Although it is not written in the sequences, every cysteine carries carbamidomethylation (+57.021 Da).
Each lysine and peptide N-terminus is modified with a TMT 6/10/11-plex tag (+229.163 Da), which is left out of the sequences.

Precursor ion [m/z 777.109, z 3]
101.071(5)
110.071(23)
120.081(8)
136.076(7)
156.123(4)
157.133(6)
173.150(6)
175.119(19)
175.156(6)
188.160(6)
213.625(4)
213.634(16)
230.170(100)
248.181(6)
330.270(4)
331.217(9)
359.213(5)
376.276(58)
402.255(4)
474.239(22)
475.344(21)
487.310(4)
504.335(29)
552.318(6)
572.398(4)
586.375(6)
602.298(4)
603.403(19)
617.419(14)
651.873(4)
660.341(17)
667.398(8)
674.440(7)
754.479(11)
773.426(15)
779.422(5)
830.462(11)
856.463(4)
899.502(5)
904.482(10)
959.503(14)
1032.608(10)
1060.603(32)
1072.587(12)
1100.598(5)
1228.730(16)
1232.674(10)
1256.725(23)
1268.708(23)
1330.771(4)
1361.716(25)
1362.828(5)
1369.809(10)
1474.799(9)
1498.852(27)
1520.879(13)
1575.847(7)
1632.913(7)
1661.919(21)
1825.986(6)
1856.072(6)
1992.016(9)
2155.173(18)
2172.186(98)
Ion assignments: y_1 +K = 376.276; y_2 +Q = 504.335; y_3 +L = 617.419; y_4 +H = 754.479; b_5^2 = 552.318; b_6 +E = 1232.674; b_7 +E = 1361.716; b_8 +L = 1474.799; b_9 +T = 1575.847; b_11 +HL = 1825.986; y_2-NH3 = 487.310; b_9-H2O^2 = 779.422; imm Q = 101.071; imm H = 110.071; cleaved tag = 230.170
Top hit: CKQVEEELTHLQK
Assignment confidence: 0.99
Not ruled out: none in contention
Explained intensity: 33% | Cleavages seen: 8 of 12 | Organism: Homo sapiens | Observed mass: 2328.305 Da | Residues whose order the peaks leave open: C1-E5

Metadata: The sample is from Homo sapiens. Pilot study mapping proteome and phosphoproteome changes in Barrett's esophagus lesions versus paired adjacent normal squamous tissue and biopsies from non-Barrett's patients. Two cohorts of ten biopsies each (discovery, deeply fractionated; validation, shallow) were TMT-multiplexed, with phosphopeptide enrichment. Digestion enzyme: trypsin. MS/MS acquired on Q Exactive HF-X. Peaks come from MaxQuant's processed lists, in which most multiply charged fragments are given as 1+.